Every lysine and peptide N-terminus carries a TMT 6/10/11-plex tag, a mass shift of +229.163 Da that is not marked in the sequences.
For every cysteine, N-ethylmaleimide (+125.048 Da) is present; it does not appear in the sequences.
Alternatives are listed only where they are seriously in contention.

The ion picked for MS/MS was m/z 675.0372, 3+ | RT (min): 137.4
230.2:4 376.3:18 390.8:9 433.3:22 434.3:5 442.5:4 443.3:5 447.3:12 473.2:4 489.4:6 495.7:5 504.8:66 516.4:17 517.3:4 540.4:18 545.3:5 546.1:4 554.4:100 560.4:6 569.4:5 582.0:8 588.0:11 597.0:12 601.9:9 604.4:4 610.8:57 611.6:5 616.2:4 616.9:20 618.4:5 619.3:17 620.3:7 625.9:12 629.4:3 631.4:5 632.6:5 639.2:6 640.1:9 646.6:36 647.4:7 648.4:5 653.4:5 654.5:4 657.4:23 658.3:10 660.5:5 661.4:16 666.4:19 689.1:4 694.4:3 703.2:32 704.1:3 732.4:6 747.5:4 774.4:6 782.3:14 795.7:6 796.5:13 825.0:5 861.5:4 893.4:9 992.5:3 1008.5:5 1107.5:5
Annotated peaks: y1 (376.3) | y2 (433.3) | y3 (619.3) | y4 (732.4) | y5 (861.5) | y6 (992.5) | b5 (747.5) | b7^2 (516.4) | b8^2 (582.0) | b9^2 (646.6) | b10^2 (703.2) | y3 isotope (620.3)
Ranking: {"FGDVVHFMELWGK": 0.99}
Mass error: +4.7 ppm
Explained intensity: 23%
Backbone bonds with an ion: 7 of 12
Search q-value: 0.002
From protein: Integrator complex subunit 9 (Ints9, Q8K114)
Residues: 402-414
Order taken from the database: F1-V5, H6-F7

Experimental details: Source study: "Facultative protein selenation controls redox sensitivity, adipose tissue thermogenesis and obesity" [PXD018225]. The analysed material came from Mus musculus. Tissue homogenized with TCEP and iodoacetamide or NEM alkylation, LysC/trypsin digestion, C18 SPE; nanoLC C18 180 min gradient, data-dependent MS/MS on Orbitrap (Fusion/Velos), some experiments with TMT SPS-MS3 quantitation. The protease used was trypsin. Data were collected with CID fragmentation on LTQ Orbitrap Velos. Low-resolution MS/MS; allow 0.5 m/z on fragment masses.